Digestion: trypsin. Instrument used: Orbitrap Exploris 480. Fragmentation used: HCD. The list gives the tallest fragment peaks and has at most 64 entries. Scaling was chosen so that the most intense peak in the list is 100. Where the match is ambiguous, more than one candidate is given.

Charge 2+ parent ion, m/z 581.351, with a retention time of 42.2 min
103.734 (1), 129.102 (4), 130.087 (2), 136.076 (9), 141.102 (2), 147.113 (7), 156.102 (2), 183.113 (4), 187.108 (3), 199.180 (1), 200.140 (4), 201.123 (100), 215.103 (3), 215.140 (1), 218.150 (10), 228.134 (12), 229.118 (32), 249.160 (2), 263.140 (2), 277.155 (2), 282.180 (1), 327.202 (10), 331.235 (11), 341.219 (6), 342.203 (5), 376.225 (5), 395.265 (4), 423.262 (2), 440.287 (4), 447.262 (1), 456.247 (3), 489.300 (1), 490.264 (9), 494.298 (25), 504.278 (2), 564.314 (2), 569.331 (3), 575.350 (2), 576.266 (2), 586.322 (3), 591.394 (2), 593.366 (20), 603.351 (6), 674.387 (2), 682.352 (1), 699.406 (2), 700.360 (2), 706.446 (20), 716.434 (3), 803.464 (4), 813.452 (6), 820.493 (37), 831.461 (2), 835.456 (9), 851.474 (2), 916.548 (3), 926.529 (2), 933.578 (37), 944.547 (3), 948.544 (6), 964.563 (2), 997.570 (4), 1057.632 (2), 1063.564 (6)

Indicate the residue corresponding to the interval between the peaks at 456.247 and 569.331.
The match is leucine or isoleucine (L/I): gap 113.084, residue mass 113.084.

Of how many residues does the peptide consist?
Number of residues: 10.

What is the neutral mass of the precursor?
1160.687 Da. Working: subtract the proton mass 1.00728 from the m/z, then multiply by 2.

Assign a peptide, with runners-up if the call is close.
DILNLVYIAK, 99%

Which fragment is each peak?
y1-H2O: 129.102
y1-NH3: 130.087
immonium Y: 136.076
y1: 147.113
y2-H2O: 200.140
a2: 201.123
y2: 218.150
internal LN: 228.134
b2: 229.118
internal YI-CO: 249.160
internal VY: 263.140
internal YI: 277.155
internal NLV: 327.202
y3: 331.235
internal ILN: 341.219
b3: 342.203
internal LVY: 376.225
internal LNLV: 440.287
internal VYIA: 447.262
b4: 456.247
internal NLVY: 490.264
y4: 494.298
b5: 569.331
y5: 593.366
y6: 706.446
y7-NH3: 803.464
b7-H2O: 813.452
y7: 820.493
b7: 831.461
y8-NH3: 916.548
b8-H2O: 926.529
y8: 933.578
b8: 944.547
b9-H2O: 997.570